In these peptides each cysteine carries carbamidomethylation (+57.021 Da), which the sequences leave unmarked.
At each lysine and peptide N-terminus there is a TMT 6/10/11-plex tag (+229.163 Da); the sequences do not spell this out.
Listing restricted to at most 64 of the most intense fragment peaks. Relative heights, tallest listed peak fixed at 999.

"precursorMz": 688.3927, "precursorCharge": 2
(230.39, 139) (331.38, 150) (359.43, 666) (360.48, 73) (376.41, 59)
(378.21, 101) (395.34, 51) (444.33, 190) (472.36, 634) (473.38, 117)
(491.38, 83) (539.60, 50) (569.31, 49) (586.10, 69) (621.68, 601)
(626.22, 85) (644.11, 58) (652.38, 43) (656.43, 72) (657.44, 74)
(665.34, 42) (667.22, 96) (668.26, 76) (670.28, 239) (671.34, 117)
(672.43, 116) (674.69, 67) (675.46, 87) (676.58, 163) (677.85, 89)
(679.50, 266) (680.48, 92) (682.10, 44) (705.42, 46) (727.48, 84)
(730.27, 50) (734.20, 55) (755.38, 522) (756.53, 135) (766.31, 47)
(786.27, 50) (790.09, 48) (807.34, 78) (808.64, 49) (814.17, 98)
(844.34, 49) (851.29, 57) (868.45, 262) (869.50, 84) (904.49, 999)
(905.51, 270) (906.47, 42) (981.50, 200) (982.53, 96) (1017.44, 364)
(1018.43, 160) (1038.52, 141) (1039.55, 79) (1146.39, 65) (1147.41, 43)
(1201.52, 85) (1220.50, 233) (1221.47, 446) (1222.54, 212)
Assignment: ELPGELLGYR
Estimated confidence: firm, 99%
Other candidates: none in contention
Monoisotopic mass: 1374.7710 Da
Error: -0.1 ppm
Matched intensity: 64%
Backbone bonds with an ion: 9 of 9
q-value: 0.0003
Source protein: Receptor-type tyrosine-protein phosphatase F (PTPRF, P10586)
Residues: 845-854
Marked peaks: 331.38 = a1, 359.43 = b1, 360.48 = b1 isotope, 378.21 = y3-NH3, 444.33 = a2, 472.36 = b2, 473.38 = b2 isotope, 569.31 = b3, 621.68 = y5, 626.22 = b4, 679.50 = prec-H2O++, 755.38 = b5, 756.53 = b5 isotope, 807.34 = y7, 868.45 = b6, 869.50 = b6 isotope, 904.49 = y8, 905.51 = y8 isotope, 981.50 = b7, 982.53 = b7 isotope, 1017.44 = y9, 1018.43 = y9 isotope, 1038.52 = b8, 1039.55 = b8 isotope, 1201.52 = b9

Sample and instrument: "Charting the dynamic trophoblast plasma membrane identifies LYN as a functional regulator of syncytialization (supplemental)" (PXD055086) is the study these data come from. The sample comes from Homo sapiens. Sample details: extract: streptavidin enrichment of proximity-biotinylated plasma membrane proteins. Proteins were proteolysed with trypsin. Recorded with CID fragmentation (instrument: Orbitrap Fusion Lumos). Expect fragment mass errors of up to 0.5 m/z.